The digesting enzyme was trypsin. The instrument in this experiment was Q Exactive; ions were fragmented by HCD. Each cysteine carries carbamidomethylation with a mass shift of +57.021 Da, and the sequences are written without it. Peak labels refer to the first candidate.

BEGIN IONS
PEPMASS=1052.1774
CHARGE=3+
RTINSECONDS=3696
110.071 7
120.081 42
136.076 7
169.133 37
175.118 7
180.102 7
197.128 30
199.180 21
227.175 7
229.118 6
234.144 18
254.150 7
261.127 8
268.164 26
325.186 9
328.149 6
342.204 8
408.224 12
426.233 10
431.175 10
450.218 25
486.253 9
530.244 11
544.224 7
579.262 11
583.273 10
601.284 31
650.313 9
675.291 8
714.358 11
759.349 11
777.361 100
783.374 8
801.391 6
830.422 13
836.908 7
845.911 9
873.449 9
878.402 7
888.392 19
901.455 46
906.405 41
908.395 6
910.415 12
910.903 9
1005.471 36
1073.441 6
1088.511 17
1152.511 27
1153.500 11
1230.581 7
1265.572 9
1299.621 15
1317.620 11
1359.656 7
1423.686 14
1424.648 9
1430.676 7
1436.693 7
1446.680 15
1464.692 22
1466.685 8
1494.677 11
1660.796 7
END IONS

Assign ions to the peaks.
y2 +SK 234.14; y4 +SE 450.22; y5 +E 579.26; y7 +PT 777.36; y8 +E 906.41; y9 +V 1005.47; y10 +M[+15.9949] 1152.51; y11 +L 1265.57; y14 +AGT 1494.68; y16²⁺ +PV 845.91; b2 +LI 227.18; b3 +D 342.20; b7 830.42; b8 +A 901.46; b11 +PTM 1230.58; b12 +S 1317.62; b13 +F 1464.69; b15 +PV 1660.80; y7-H2O 759.35; y8-H2O 888.39; y10-CH4SO 1088.51; y13-CH4SO 1359.66; y16-H2O²⁺ 836.91; b12-H2O 1299.62; b12-H2O²⁺ 650.31; b13-H2O 1446.68; a2 199.18; a13 1436.69; int PV-CO 169.13; int PV 197.13; int ID 229.12; int LM[+15.9949] 261.13; int PVA 268.16; int PVAG 325.19; int EPT 328.15; int PVAGT 426.23; int PTESE 544.22; immonium H 110.07; immonium F 120.08

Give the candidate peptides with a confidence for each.
1. LIDFGFHAPTMSFPVAGTLM[+15.9949]VEPTESESK - firm, 99%

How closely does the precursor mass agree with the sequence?
Error in ppm: +2.1 (calculated m/z 1052.1752).

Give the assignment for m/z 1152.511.
m/z 1152.511 is due to y10, that is, the last 10 residues (MVEPTESESK), charge 1+.

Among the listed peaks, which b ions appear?
b2, b3, b7, b8, b11, b12, b13 and b15.

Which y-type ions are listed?
y2, y4, y5, y7, y8, y9, y10, y11, y14 and y16.